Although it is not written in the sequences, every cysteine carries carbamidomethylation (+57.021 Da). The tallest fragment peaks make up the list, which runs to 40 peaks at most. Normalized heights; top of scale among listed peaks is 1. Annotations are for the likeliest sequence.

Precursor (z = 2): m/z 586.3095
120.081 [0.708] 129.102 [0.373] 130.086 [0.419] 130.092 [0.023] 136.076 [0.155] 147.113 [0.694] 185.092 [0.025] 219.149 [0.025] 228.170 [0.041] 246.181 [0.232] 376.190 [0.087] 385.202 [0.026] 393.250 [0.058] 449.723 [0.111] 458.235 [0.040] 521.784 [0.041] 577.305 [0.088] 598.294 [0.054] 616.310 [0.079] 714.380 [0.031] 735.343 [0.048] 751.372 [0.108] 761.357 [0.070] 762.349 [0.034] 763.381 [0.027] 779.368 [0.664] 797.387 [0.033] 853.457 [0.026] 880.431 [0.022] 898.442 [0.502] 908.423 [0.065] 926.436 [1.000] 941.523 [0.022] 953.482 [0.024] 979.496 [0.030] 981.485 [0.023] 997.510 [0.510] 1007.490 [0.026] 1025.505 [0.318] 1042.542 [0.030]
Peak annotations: 120.08: immonium F; 129.10: y1-H2O; 130.09: y1-NH3; 136.08: immonium Y; 147.11: y1; 228.17: y2-H2O; 246.18: y2; 393.25: y3; 458.24: b4; 521.78: y9++; 577.31: precursor-H2O++; 598.29: b6-H2O; 616.31: b6; 714.38: y6; 751.37: a7; 761.36: b7-H2O; 762.35: b7-NH3; 779.37: b7; 853.46: y7-NH3; 898.44: a8; 908.42: b8-H2O; 926.44: b8; 941.52: y8; 997.51: a9; 1007.49: b9-H2O; 1025.51: b9
Sequence: ETARGTYFVK
Confidence: 99%
Alternative assignments: -
Mods: none
Elemental formula: C53H82N14O16
Precursor error: +1.0 ppm
Intensity explained: 92%
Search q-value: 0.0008
Species: Trichoplusia ni
Precursor neutral mass: 1170.604 Da
Order not fixed by the main ion series: A3-R4, G5-T6

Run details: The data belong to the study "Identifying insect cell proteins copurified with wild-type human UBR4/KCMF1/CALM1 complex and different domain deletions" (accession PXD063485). The sample under study is from Trichoplusia ni. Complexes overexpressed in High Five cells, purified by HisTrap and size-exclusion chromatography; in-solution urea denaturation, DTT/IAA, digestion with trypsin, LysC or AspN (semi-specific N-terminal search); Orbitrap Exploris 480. Experimental condition: strain: High Five cells; material: purified recombinant human UBR4/KCMF1/CALM1 complex with copurified insect proteins; extract: HisTrap affinity and size-exclusion purification. Peptides were produced with trypsin as the protease. Instrument = Orbitrap Exploris 480; fragmentation = HCD.